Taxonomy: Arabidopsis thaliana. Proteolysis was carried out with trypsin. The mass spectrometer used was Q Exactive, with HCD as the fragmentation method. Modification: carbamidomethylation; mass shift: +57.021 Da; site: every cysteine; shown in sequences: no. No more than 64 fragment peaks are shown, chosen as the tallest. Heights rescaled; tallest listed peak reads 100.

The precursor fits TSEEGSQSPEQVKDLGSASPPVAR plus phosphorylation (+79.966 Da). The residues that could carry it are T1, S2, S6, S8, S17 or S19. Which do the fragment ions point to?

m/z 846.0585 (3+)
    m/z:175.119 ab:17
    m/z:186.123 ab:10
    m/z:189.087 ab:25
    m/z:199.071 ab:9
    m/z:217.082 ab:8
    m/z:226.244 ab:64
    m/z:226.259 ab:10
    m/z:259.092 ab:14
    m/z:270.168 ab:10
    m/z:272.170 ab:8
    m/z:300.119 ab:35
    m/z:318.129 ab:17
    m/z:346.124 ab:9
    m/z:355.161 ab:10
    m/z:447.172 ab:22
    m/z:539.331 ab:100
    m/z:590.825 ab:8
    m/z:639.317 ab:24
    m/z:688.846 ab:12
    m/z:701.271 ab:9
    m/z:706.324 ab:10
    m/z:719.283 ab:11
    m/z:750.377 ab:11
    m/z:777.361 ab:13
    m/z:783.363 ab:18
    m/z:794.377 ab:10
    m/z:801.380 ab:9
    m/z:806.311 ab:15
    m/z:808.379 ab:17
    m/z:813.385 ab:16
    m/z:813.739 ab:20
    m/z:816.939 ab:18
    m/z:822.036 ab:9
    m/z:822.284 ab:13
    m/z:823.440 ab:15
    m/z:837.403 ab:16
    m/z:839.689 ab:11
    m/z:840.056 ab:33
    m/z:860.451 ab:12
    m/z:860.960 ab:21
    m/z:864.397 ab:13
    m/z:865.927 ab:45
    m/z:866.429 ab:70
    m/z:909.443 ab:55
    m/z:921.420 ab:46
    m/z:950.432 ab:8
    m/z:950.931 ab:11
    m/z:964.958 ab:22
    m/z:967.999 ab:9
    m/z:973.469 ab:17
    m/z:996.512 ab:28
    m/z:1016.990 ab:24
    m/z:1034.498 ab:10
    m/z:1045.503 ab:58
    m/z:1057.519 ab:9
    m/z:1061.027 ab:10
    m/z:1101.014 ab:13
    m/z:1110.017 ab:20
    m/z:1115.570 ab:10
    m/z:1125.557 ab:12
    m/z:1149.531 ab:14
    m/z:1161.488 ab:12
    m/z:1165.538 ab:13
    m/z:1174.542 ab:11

The modification sits at S19, so the peptide is TSEEGSQSPEQVKDLGSAS[Phospho]PPVAR. The fragment evidence, y6 at 706.324 and y7 at 777.361, agrees with S19 but not with S17. Localization to S19 is in line with y12++ at 639.317, y16++ at 865.927 and y9 at 921.420; localization to S8 is not. The assignment to S19 agrees with y16++ at 865.927, y17++ at 909.443 and y9 at 921.420, while the assignment to S6 does not.

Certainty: 0.98
Peak assignments:
y1	175.12
b2	189.09
int. SE-H2O	199.07
int. SE	217.08
int. EE	259.09
y5++	270.17
b3-H2O	300.12
b3	318.13
int. SEE	346.12
int. PEQ	355.16
b4	447.17
y5	539.33
y12++	639.32
y13++	688.85
b7-H2O	701.27
y6	706.32
b7	719.28
y7	777.36
y22+++	783.36
b8	806.31
b15++	808.38
y16-H3PO4++	816.94
y9-H3PO4	823.44
precursor-H2O+++	840.06
y17-H3PO4++	860.45
y17-H3PO4++ isotope	860.96
y8	864.40
y16++	865.93
y16++ isotope	866.43
y17++	909.44
y9	921.42
b19-H3PO4++	950.43
b19-H3PO4++ isotope	950.93
y18-NH3++	964.96
y19-H3PO4++	968.00
y18++	973.47
y20-H3PO4++	996.51
y19++	1016.99
y10	1034.50
y20++	1045.50
y21-H3PO4++	1061.03
y21-H2O++	1101.01
y21++	1110.02
y22-H3PO4++	1125.56
y11	1149.53
y22-H2O++	1165.54
y22++	1174.54